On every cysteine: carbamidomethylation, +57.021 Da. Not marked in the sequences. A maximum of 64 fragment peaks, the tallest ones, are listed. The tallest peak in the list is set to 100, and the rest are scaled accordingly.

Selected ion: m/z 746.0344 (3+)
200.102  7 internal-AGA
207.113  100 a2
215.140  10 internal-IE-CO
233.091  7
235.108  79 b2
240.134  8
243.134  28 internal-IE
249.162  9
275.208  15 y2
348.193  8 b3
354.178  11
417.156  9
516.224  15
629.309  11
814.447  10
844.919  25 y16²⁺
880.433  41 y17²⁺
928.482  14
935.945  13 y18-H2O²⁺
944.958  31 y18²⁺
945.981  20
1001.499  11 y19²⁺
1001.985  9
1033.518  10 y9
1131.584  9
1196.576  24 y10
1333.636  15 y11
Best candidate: AYIEAGAAGVHYEDQLGSEKK (prob. 0.90)
Modified residues: none; Chemical formula: C98H150N26O34; Calculated mass: 2235.0808 Da; Backbone bonds with an ion: 8 of 20; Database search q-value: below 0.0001; Taxon: Caenorhabditis elegans; Stretches of unproven order: A1-Y2, G6-V10, E13-E19

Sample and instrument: This one is from Caenorhabditis elegans. Experimental condition: material: whole animals, neuronal proteins labelled by TurboID; genotype: pan-neuronal pkc-1(A160E) gain of function; pan-neuronal TurboID; time: young adult; extract: streptavidin-enriched proteins, total peptides. The digest was prepared with trypsin. Acquisition details: instrument Q Exactive HF, fragmentation HCD.